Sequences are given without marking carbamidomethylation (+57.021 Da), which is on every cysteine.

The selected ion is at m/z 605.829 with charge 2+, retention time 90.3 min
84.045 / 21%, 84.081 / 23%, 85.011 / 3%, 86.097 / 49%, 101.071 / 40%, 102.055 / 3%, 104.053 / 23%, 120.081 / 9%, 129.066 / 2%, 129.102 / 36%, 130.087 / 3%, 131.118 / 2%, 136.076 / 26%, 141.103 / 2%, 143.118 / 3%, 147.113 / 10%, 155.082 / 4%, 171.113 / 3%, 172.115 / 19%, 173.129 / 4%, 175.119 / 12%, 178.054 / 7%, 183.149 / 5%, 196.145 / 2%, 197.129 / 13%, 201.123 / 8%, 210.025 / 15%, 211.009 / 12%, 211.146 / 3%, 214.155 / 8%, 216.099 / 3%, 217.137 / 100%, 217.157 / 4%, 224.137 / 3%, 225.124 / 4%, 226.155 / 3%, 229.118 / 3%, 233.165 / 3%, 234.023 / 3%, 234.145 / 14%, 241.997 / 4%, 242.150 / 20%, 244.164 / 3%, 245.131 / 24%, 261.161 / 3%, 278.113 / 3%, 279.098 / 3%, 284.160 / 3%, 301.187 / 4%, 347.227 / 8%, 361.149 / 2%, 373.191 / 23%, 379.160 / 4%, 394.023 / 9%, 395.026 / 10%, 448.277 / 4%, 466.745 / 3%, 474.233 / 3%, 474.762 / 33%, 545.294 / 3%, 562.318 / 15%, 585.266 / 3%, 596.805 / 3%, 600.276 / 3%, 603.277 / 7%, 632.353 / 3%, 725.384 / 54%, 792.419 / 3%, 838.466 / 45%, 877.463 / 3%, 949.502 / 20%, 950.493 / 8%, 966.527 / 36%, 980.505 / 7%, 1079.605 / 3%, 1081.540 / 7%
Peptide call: MLQIYNTLSK (high, 99%)
Mods: none
Chemical formula: C54H91N13O16S
Share of listed intensity explained: 74%
Backbone bonds with an ion: 9 of 9
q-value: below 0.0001
From protein: Cysteine--tRNA ligase (cysS, Q9I2U7)
Position in protein: 1-10
Observed mass: 1209.643 Da
Residues the ladder does not order: none
Ion assignments: 147.11 y1 +K, 234.15 y2 +S, 347.23 y3 +L, 448.28 y4 +T, 562.32 y5 +N, 725.38 y6 +Y, 838.47 y7 +I, 966.53 y8 +Q, 1079.61 y9 +L, 245.13 b2 +ML, 373.19 b3 +Q, 129.10 y1-H2O, 130.09 y1-NH3, 545.29 y5-NH3, 949.50 y8-NH3, 474.76 y8-H2O 2+, 217.14 a2, 173.13 internal LS-CO, 201.12 internal LS, 214.16 internal LQ-CO, 216.10 internal NT, 242.15 internal LQ, 278.11 internal YN, 361.15 internal YNT-H2O, 379.16 internal YNT, 84.05 imm Q-NH3, 84.08 imm K-NH3, 86.10 imm L/I, 101.07 imm Q, 104.05 imm M, 136.08 imm Y

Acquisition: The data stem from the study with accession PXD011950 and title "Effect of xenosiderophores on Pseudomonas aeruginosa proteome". The sample comes from Pseudomonas aeruginosa PAO1. Recorded for this sample: strain: PAO1; material: cell lysate; medium: iron-starvation medium. Digestion enzyme: trypsin. Note that the instrument was Q Exactive.